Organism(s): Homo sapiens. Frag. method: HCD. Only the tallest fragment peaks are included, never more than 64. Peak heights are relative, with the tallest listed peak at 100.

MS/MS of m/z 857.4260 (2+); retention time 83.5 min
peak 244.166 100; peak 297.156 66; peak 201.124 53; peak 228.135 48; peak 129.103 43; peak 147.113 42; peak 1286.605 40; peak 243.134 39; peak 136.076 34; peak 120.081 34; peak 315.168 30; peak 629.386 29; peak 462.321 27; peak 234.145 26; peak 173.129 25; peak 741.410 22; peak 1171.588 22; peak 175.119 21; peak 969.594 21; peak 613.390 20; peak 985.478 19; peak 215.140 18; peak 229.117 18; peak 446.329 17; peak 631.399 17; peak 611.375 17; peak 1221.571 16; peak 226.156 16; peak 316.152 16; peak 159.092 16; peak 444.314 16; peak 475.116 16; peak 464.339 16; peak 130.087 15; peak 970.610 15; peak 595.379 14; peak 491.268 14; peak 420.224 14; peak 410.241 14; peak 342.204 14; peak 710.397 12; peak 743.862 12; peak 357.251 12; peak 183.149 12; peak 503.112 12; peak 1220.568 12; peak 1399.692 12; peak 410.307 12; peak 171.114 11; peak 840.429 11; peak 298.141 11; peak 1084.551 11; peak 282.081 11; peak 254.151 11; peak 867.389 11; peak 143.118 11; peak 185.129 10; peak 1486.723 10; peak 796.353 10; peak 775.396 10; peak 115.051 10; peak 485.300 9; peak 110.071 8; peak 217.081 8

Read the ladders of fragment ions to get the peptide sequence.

Precursor m/z 857.4260, charge 2+, neutral mass 1712.837 Da.

Take water plus a proton (19.018) as the start and read the y series from the C-terminus:
y1 147.113: +128.095 = K
y2 234.145: +87.032 = S
y3 420.224: +186.079 = W
y4 491.268: +71.044 = A
y6 741.410: +250.142 = a gap that fits H + L/I (order open)
y8 985.478: +244.068 = a gap that fits D + E (order open)
y9 1084.551: +99.073 = V
y10 1171.588: +87.037 = S
y11 1286.605: +115.017 = D
y12 1399.692: +113.087 = L/I
y13 1486.723: +87.031 = S
Last y ion to whole peptide (MH+): 227.12 = a gap that fits A + R, or L/I + N, or Q + V (order open)

In the b series, reading runs from the N-terminus and begins at a proton (1.007):
b(n) 115.051: +114.044 = possibly N, or G + G
b(n) 228.135: +113.084 = L/I
b(n) 315.168: +87.033 = S

Sequence with mass gaps: {114.044}LSLDSV{244.068}{250.142}AWSK. L stands for leucine or isoleucine, which have the same mass.

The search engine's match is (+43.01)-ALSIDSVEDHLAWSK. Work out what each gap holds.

114.044 Da is (+43.01)-A, whose residues add up to 114.043.
244.068 Da is ED, whose residues add up to 244.070.
250.142 Da is HL, whose residues add up to 250.143.
Whole peptide: calculated 1712.837 Da, measured 1712.837.

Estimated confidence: 99%
Fragment ions: b3-H2O (297.156) | b2 (228.135) | y1-H2O (129.103) | y1 (147.113) | y11 (1286.605) | b3 (315.168) | y2 (234.145) | y6 (741.410) | y10 (1171.588) | y8 (985.478) | int. SID (316.152) | imm W (159.092) | y1-NH3 (130.087) | y4 (491.268) | y3 (420.224) | b4-H2O (410.241) | y13(2+) (743.862) | y12 (1399.692) | int. SID-H2O (298.141) | y9 (1084.551) | y13 (1486.723) | b1 (115.051) | imm H (110.071)